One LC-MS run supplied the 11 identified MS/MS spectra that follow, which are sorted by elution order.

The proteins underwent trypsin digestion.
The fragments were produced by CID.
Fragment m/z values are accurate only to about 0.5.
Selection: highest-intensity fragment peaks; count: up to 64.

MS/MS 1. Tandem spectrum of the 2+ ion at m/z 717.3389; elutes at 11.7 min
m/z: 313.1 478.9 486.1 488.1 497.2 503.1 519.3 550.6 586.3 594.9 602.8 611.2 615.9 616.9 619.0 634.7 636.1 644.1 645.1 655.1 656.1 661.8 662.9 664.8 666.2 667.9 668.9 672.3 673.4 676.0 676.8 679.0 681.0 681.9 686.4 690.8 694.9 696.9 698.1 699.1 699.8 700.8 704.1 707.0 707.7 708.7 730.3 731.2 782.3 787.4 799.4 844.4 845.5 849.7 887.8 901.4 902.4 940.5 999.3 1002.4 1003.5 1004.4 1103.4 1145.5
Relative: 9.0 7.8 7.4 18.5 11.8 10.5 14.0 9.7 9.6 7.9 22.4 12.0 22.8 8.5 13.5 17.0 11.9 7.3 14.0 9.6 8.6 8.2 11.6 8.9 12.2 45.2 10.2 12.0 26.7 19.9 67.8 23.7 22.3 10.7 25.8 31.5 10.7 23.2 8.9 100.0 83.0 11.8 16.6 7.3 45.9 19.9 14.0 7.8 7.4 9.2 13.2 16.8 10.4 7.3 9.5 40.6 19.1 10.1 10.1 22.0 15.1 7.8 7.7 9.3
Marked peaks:
* 488.1 = y5+
* 673.4 = y8+
* 730.3 = y9+
* 787.4 = y10+
* 844.4 = y11+
* 901.4 = y12+
* 1002.4 = y13+
* 1103.4 = y14+
* 602.8 = y15++
* 1145.5 = b15+
* 313.1 = b4-H2O+
* 686.4 = b9-H2O+
* 731.2 = y9+ isotope
* 845.5 = y11+ isotope
* 902.4 = y12+ isotope
* 1003.5 = y13+ isotope
Ranking:
1. AGTTTTGGGGGGAAQGGR (very high, 99%)

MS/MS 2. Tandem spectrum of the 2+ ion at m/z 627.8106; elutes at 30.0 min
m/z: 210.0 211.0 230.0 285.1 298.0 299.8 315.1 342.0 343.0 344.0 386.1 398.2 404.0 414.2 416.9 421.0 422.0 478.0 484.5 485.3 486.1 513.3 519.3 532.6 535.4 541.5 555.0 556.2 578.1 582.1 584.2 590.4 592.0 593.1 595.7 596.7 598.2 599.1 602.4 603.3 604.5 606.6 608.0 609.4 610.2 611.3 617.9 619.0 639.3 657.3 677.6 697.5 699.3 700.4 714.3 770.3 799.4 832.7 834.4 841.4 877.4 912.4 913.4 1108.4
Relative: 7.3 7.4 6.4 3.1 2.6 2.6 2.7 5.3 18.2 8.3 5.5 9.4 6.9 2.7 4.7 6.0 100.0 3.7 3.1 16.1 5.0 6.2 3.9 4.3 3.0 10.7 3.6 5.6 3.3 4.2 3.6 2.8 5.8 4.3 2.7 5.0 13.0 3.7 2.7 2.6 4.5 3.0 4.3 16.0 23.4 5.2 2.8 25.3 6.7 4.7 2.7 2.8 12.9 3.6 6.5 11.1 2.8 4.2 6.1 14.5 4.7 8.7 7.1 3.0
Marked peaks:
* 598.2 = y5+
* 699.3 = y6+
* 770.3 = y7+
* 841.4 = y8+
* 912.4 = y9+
* 343.0 = b4+
* 414.2 = b5+
* 485.3 = b6+
* 556.2 = b7+
* 657.3 = b8+
* 714.3 = b9+
* 877.4 = b10+
* 1108.4 = b12+
* 639.3 = b8-H2O+
* 315.1 = a4+
* 619.0 = precursor-H2O++
* 486.1 = b6+ isotope
* 599.1 = y5+ isotope
* 700.4 = y6+ isotope
Ranking:
1. VSGVAAATGYC[+57.0215]AK (very high, 99%)

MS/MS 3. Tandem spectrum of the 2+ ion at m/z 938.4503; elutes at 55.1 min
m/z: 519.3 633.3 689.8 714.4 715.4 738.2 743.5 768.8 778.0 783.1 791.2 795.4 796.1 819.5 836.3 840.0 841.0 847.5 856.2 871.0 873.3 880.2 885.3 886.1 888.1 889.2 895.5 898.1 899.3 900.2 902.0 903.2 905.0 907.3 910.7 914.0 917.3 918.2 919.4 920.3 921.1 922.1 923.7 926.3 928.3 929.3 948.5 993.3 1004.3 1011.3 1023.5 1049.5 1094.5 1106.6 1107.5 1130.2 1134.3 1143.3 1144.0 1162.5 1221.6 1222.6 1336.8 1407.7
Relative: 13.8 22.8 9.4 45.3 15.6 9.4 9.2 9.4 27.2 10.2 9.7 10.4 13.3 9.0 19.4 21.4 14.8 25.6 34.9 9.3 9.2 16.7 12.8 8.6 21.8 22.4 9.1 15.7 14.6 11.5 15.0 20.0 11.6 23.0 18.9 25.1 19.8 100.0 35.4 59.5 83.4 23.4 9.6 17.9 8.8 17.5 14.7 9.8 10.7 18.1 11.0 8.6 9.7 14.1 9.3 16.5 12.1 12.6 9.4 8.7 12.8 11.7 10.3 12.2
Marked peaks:
* 519.3 = y5+
* 633.3 = y6+
* 847.5 = y8+
* 948.5 = y9+
* 1049.5 = y10+
* 1106.6 = y11+
* 1221.6 = y12+
* 1407.7 = y14+
* 778.0 = y15++
* 928.3 = b9+
* 1011.3 = b10-H2O+
* 929.3 = precursor-H2O++
* 1107.5 = y11+ isotope
* 1222.6 = y12+ isotope
Ranking:
1. SYAFADDGTTTINATSIK (very high, 99%)

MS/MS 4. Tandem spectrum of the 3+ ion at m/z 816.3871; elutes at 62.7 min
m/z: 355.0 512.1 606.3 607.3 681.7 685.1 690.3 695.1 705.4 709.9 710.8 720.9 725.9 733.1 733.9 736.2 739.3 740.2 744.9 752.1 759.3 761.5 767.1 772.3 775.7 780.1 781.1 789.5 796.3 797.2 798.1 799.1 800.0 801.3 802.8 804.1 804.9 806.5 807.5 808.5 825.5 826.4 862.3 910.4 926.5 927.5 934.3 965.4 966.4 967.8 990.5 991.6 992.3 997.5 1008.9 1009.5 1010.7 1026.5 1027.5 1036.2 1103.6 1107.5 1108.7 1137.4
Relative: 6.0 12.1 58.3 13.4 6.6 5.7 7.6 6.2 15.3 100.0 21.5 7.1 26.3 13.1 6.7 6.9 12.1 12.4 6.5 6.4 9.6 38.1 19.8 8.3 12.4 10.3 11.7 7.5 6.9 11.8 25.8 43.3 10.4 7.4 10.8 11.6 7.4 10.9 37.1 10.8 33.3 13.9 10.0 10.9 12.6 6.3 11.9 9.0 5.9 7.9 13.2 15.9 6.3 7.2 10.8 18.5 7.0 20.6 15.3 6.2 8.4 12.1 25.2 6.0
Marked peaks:
* 825.5 = y8+
* 926.5 = y9+
* 997.5 = y10+
* 806.5 = y16++
* 965.4 = b9+
* 690.3 = b13++
* 725.9 = b14++
* 761.5 = b15++
* 1009.5 = b20++
* 807.5 = y8-H2O+
* 991.6 = y20-H2O++
* 1108.7 = y22-H2O++
* 808.5 = y8-H2O+ isotope
* 826.4 = y8+ isotope
* 927.5 = y9+ isotope
* 966.4 = b9+ isotope
Ranking:
1. NVYADEGSEPMDAAATPAVQALAR (high, 90%)

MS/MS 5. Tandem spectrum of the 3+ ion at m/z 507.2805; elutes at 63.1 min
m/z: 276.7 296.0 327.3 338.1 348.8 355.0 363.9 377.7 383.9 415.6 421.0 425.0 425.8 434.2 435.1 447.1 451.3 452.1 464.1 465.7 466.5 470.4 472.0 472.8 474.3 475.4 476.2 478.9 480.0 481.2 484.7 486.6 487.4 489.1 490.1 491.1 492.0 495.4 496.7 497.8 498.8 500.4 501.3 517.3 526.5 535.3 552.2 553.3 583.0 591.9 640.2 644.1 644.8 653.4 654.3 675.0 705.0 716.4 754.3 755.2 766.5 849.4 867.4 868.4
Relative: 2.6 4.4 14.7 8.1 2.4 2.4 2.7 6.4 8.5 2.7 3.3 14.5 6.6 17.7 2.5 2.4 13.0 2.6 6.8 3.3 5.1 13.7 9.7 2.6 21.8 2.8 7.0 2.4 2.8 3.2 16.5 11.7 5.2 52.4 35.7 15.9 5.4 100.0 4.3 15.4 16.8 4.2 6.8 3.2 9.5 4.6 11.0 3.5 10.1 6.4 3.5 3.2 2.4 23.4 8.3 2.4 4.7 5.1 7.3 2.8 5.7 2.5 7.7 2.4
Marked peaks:
* 338.1 = y2+
* 451.3 = y3+
* 552.2 = y4+
* 653.4 = y5+
* 327.3 = y5++
* 766.5 = y6+
* 383.9 = y6++
* 754.3 = b6+
* 377.7 = b6++
* 867.4 = b7+
* 484.7 = b8++
* 591.9 = b10++
* 849.4 = b7-H2O+
* 583.0 = b10-H2O++
* 434.2 = b7++ or y3-NH3+
* 452.1 = y3+ isotope
* 553.3 = y4+ isotope
* 654.3 = y5+ isotope
* 755.2 = b6+ isotope
* 868.4 = b7+ isotope
Ranking:
1. ELHNFLITTLYR (high, 90%)

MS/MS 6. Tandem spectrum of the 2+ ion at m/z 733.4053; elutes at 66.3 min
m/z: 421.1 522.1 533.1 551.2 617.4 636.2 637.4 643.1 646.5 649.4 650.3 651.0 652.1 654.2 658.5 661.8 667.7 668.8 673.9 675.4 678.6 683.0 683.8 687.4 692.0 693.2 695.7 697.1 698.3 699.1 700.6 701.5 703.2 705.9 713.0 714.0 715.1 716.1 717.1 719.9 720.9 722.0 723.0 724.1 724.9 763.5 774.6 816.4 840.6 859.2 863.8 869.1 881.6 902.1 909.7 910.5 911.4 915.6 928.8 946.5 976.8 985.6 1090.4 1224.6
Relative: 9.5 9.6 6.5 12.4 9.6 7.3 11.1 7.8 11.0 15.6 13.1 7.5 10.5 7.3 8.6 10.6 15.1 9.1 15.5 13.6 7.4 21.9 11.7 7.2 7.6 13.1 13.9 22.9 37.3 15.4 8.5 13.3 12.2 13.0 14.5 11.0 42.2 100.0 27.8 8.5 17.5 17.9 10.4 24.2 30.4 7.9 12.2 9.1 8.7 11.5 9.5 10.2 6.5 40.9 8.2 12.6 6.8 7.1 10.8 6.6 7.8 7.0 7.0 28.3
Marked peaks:
* 551.2 = y5+
* 763.5 = y7+
* 910.5 = y8+
* 1224.6 = y11+
* 703.2 = b6+
* 816.4 = b7+
* 915.6 = b8+
* 533.1 = y5-H2O+
* 911.4 = y8+ isotope
Ranking:
1. LQENAFIVGAYLK (high, 90%)

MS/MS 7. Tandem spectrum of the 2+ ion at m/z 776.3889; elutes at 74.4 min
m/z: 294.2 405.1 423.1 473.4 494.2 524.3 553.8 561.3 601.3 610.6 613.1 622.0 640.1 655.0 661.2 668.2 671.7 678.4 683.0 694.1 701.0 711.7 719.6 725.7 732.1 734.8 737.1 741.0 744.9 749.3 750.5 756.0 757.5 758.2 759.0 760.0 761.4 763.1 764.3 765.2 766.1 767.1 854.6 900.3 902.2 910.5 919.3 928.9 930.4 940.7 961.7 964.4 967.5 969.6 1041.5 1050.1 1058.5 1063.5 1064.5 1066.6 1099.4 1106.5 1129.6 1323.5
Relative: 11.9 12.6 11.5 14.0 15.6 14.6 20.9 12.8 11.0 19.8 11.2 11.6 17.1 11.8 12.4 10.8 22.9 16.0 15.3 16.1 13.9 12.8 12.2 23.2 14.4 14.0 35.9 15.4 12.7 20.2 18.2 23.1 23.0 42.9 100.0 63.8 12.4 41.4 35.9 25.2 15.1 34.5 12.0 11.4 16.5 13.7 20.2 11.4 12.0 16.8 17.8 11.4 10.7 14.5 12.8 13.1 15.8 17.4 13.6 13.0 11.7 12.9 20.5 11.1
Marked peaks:
* 294.2 = y2+
* 423.1 = y3+
* 494.2 = y4+
* 678.4 = y6+
* 919.3 = y8+
* 1066.6 = y9+
* 1323.5 = y12+
* 761.4 = b7+
* 1058.5 = b10+
* 1129.6 = b11+
* 405.1 = y3-H2O+
* 1041.5 = b10-NH3+
* 767.1 = precursor-H2O++
Ranking:
1. VEADAFQLALAEM[+15.9949]K (very high, 99%)

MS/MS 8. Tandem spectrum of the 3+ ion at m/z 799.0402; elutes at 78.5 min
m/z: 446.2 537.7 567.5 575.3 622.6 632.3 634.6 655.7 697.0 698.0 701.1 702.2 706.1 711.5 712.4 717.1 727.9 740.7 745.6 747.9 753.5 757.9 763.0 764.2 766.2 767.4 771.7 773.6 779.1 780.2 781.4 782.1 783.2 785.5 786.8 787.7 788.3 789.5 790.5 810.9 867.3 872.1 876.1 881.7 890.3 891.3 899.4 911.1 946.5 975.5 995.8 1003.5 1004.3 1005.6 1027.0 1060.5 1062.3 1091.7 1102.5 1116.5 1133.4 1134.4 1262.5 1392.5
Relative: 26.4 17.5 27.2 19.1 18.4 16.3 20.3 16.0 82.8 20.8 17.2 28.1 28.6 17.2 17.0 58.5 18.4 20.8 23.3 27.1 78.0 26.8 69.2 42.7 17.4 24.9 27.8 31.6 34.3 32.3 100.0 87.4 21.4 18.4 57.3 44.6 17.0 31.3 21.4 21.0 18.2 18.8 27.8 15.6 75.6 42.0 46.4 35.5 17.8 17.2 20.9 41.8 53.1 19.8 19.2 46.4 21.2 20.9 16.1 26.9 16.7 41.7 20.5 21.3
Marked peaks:
* 446.2 = y4+
* 575.3 = y5+
* 890.3 = y8+
* 1003.5 = y9+
* 1134.4 = y10+
* 1262.5 = y11+
* 632.3 = y11++
* 899.4 = b10+
* 1062.3 = b11+
* 1133.4 = b12+
* 567.5 = b12++
* 1392.5 = b14+
* 697.0 = b14++
* 753.5 = b15++
* 810.9 = b16++
* 911.1 = b18++
* 975.5 = b19++
* 1004.3 = b20++
* 1060.5 = b21++
* 891.3 = y8+ isotope
Ranking:
1. NLGASGEGNVYAQMIDEAEGLEK (high, 90%)

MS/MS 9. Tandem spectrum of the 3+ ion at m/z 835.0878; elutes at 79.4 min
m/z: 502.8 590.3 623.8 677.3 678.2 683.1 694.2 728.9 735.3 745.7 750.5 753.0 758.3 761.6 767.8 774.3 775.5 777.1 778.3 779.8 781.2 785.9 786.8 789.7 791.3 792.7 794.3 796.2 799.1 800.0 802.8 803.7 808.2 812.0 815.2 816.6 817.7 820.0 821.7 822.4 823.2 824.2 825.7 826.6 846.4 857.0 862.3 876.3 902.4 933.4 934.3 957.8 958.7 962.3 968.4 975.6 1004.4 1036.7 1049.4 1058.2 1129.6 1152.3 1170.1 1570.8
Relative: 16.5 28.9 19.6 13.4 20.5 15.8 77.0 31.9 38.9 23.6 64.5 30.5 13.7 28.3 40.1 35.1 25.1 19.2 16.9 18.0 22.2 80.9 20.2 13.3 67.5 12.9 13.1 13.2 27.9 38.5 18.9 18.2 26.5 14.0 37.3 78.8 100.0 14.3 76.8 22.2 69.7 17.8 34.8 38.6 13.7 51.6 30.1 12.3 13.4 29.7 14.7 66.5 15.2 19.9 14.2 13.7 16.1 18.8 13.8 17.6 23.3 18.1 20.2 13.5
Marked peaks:
* 590.3 = y5+
* 677.3 = y6+
* 791.3 = y7+
* 862.3 = y8+
* 933.4 = y9+
* 1004.4 = y10+
* 502.8 = y10++
* 968.4 = b10+
* 694.2 = b14++
* 750.5 = b15++
* 1570.8 = b16+
* 785.9 = b16++
* 821.7 = b17++
* 857.0 = b18++
* 957.8 = b20++
* 1058.2 = b22++
* 777.1 = b16-H2O++
* 1170.1 = b24-H2O++
* 934.3 = y9+ isotope
Ranking:
1. ALYGGTGNYASALFLAAANSNSLEK (high, 90%)

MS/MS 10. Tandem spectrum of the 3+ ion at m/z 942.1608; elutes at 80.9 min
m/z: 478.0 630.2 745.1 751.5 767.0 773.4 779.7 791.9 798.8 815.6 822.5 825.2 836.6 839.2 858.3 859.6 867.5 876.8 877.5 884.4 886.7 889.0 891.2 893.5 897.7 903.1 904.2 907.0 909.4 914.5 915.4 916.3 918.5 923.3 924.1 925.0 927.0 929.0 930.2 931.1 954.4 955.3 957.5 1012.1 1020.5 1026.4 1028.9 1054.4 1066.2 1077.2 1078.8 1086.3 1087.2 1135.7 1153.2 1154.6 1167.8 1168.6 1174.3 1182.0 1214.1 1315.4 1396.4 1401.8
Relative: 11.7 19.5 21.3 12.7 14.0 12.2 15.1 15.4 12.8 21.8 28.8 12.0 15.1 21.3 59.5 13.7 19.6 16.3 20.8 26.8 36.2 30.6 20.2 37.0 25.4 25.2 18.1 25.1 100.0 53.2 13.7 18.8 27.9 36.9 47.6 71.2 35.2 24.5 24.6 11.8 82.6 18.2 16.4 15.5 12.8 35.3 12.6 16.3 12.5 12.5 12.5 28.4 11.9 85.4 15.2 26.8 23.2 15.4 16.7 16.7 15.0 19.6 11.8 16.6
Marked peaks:
* 954.4 = y9+
* 478.0 = y9++
* 1154.6 = y11+
* 1028.9 = y19++
* 1086.3 = y20++
* 1135.7 = y21++
* 1214.1 = y23++
* 909.4 = y26+++
* 886.7 = b17++
* 927.0 = b18-H2O++
* 955.3 = y9+ isotope
Ranking:
1. VPSDGVVNYVAGDLFHTVPPAQAVMLK (high, 90%)

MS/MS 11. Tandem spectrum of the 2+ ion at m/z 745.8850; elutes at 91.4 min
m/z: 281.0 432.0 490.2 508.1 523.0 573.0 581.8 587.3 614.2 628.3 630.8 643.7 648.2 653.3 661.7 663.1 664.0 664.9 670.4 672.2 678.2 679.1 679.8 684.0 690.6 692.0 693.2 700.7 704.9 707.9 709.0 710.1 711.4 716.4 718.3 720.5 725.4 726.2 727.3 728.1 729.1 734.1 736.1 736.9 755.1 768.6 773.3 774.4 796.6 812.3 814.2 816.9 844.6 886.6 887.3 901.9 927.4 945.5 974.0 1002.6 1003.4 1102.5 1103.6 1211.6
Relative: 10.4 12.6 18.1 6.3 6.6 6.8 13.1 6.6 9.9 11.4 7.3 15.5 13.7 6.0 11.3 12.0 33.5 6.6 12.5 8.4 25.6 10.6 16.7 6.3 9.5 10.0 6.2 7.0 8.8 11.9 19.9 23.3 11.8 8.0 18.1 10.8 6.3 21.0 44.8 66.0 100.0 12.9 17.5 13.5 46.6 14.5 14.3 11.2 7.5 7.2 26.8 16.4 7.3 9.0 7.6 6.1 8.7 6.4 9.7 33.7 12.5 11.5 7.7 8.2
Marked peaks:
* 716.4 = y6+
* 773.3 = y7+
* 886.6 = y8+
* 508.1 = y9++
* 690.6 = y12++
* 718.3 = b6+
* 1102.5 = b10+
* 887.3 = b8-NH3+
* 1103.6 = b10+ isotope
Ranking:
1. [-17.0265]-QFFAQIGEVVDVR (high, 90%)